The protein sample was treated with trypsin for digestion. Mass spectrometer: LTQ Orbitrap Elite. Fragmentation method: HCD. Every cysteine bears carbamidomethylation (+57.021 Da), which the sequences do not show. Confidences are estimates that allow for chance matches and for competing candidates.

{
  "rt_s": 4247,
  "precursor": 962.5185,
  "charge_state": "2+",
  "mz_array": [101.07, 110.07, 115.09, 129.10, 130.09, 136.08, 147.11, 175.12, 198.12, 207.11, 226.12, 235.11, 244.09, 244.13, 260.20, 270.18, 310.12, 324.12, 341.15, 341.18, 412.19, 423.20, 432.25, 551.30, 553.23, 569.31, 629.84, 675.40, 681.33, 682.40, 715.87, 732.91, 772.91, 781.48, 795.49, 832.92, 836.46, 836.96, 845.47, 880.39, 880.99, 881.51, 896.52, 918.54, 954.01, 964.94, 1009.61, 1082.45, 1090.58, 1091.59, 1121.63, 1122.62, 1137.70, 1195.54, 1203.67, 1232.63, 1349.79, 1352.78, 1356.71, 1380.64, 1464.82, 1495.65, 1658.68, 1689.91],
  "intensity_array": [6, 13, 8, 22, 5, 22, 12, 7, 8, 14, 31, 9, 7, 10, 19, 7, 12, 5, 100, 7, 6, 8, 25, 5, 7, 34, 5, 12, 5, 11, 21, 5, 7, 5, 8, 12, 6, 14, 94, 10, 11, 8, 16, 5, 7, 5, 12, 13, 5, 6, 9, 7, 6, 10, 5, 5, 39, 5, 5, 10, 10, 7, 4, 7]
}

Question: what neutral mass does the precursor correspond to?
1923.022 Da, from (m/z − 1.00728) × 2.

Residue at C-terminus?
The residue is lysine (K).

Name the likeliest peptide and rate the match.
#1 YAPQDPDKLTLIHGDLK	0.99

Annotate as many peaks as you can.
341.15 -> internal-PQD, 845.47 -> y15(2+), 1349.79 -> y12, 569.31 -> y5, 226.12 -> internal-PQ, 432.25 -> y4, 129.10 -> y1-18, 136.08 -> immonium Y, 260.20 -> y2, 896.52 -> y8, 207.11 -> a2, 836.96 -> y15-17(2+), 110.07 -> immonium H, 310.12 -> internal-HGD, 1009.61 -> y9, 147.11 -> y1, 832.92 -> b15(2+), 675.40 -> y12(2+), 682.40 -> y6, 880.99 -> y16(2+), 244.13 -> internal-DK, 1464.82 -> y13, 235.11 -> b2, 198.12 -> internal-PQ-28, 423.20 -> internal-IHGD, 795.49 -> y7, 244.09 -> internal-QD, 954.01 -> prec-17(2+), 341.18 -> internal-PDK, 553.23 -> internal-PQDPD, 101.07 -> immonium Q, 1137.70 -> y10, 836.46 -> y15-18(2+), 412.19 -> internal-APQD, 551.30 -> y5-18, 732.91 -> y13(2+), 681.33 -> internal-PQDPDK, 130.09 -> y1-17

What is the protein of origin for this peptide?
Protein kinase domain-containing protein (CAALFM_CR07700WA, A0A1D8PTJ6), residues 235 to 251.